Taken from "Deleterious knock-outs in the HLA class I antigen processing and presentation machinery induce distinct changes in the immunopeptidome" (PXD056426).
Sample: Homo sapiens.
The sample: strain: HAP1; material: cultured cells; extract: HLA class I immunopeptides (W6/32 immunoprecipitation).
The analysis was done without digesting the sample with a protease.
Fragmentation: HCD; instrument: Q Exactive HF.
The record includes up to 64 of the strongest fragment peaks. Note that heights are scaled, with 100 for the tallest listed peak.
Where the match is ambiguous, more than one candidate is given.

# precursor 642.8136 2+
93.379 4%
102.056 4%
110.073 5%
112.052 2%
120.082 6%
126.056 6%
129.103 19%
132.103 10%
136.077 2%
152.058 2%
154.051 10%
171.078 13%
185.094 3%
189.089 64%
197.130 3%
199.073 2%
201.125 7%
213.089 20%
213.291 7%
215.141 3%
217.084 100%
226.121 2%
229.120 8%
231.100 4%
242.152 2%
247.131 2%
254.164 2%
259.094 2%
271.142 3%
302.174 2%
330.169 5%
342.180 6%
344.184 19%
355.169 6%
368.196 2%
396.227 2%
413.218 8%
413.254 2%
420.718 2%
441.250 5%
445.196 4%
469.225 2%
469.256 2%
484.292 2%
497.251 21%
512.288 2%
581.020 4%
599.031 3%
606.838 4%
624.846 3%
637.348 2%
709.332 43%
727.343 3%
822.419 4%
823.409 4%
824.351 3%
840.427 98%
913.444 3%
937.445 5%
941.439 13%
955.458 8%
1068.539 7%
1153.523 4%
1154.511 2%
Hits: {"SEIDPRENPDL": "near certain"}
Mods: none
Elemental formula: C53H85N15O22
Theoretical neutral mass: 1283.5994 Da
Precursor mass error: +10.3 ppm
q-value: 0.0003
Source protein: Tetratricopeptide repeat protein 4 (TTC4, O95801)
Protein's organism: Homo sapiens
Residues whose order the peaks leave open: S1-E2, P5-N8
Peak labels:
132.10: y1+
247.13: y2+
344.18: y3+
840.43: y7+
420.72: y7++
955.46: y8+
1068.54: y9+
217.08: b2+
330.17: b3+
445.20: b4+
941.44: b8+
1153.52: b10+
229.12: y2-H2O+
822.42: y7-H2O+
823.41: y7-NH3+
937.45: y8-H2O+
469.23: y8-H2O++
199.07: b2-H2O+
189.09: a2+
302.17: a3+
913.44: a8+
185.09: internal DP-CO
213.09: internal DP
254.16: internal PR
497.25: internal PREN
709.33: internal PRENPD
102.06: immonium E
1154.51: b10+ M+1